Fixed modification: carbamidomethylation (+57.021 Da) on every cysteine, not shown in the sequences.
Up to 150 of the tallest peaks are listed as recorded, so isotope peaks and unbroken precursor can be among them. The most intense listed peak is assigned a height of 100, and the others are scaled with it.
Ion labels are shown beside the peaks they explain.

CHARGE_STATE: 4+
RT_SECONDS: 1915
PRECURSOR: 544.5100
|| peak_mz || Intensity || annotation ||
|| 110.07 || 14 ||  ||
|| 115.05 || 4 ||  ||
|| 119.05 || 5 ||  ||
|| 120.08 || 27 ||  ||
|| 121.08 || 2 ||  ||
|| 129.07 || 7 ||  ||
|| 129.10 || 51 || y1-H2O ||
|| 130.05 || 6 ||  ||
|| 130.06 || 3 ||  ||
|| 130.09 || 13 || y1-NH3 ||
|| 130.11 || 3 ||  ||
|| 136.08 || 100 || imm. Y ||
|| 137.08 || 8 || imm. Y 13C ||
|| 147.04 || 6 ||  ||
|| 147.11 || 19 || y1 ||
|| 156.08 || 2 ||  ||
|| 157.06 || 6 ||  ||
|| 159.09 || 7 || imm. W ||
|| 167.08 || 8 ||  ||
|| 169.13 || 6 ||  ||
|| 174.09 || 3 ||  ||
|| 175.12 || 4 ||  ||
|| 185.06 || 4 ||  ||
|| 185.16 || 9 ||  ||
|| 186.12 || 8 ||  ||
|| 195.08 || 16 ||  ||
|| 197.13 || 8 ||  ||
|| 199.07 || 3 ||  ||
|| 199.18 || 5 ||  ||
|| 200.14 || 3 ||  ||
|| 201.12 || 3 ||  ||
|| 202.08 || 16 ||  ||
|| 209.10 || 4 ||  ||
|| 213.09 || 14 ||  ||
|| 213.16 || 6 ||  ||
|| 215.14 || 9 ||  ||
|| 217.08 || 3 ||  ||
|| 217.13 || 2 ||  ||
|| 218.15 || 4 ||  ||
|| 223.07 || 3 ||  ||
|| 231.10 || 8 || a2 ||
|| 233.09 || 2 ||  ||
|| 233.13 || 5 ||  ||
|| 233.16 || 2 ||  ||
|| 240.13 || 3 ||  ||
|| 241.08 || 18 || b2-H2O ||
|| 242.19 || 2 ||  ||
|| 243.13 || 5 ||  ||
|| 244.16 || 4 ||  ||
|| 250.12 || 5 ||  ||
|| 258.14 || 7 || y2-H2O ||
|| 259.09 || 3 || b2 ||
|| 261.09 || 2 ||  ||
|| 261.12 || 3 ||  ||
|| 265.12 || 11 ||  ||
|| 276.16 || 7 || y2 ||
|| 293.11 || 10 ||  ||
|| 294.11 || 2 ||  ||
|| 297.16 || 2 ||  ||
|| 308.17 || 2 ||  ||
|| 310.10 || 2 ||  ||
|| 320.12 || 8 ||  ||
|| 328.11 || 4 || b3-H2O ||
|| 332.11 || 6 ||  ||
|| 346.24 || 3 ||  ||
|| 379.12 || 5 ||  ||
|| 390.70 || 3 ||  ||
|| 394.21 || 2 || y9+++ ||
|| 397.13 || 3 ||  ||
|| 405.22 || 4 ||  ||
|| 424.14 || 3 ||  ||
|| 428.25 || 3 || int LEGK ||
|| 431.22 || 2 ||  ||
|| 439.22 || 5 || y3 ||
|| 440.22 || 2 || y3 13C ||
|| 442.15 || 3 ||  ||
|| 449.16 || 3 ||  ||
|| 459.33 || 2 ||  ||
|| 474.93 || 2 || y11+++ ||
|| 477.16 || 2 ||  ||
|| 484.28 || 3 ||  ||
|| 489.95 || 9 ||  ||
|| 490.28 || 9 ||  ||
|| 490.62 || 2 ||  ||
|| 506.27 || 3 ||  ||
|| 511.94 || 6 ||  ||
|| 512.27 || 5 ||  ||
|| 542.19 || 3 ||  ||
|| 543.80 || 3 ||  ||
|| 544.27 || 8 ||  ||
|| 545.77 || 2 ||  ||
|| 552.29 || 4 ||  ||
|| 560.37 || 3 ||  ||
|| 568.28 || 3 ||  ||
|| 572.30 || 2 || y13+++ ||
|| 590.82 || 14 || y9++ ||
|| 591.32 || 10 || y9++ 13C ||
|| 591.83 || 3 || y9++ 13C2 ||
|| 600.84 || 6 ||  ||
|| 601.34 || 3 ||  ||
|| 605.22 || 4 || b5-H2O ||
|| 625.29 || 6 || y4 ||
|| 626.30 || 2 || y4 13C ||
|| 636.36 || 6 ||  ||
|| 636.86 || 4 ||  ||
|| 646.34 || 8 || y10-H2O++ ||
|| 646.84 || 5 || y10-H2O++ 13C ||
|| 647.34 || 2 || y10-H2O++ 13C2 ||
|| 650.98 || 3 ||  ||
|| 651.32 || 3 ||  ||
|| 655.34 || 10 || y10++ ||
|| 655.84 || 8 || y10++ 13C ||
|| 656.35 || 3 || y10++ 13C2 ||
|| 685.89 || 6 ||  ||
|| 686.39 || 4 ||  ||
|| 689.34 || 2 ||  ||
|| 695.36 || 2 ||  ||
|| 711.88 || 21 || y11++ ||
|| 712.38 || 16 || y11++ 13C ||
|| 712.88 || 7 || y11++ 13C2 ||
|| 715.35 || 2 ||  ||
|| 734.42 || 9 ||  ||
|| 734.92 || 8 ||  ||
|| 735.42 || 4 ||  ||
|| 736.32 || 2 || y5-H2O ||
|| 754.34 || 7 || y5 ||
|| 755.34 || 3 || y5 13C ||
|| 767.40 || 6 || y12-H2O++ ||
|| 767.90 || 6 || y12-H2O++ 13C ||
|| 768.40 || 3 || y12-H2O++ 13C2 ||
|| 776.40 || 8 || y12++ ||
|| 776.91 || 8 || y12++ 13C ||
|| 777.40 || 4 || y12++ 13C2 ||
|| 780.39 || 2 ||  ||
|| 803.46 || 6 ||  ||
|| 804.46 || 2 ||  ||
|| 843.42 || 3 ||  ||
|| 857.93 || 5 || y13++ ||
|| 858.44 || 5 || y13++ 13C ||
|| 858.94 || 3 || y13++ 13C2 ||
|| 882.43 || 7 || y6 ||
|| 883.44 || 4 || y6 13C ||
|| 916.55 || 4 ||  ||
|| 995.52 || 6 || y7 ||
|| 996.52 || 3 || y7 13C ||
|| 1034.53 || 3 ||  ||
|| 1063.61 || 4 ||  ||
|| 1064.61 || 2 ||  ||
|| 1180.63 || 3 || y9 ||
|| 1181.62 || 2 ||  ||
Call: EESNYELEGKIKEWYEK selected as M+1 [60%]; or EESN[Deamidated]YELEGKIKEWYEK [30%]
The extra dalton could be deamidation or an isotope peak.
Organism: Homo sapiens; Precursor neutral mass: 2174.011 Da (M+1 peak)

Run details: Taxon: Homo sapiens. Recorded for this sample: material: urine; clinical group: healthy; extract: protein fraction (ultrafiltration retentate, digested); fraction: fraction 7-9; method: LC-MS/MS, Q Exactive. Fragmentation | HCD.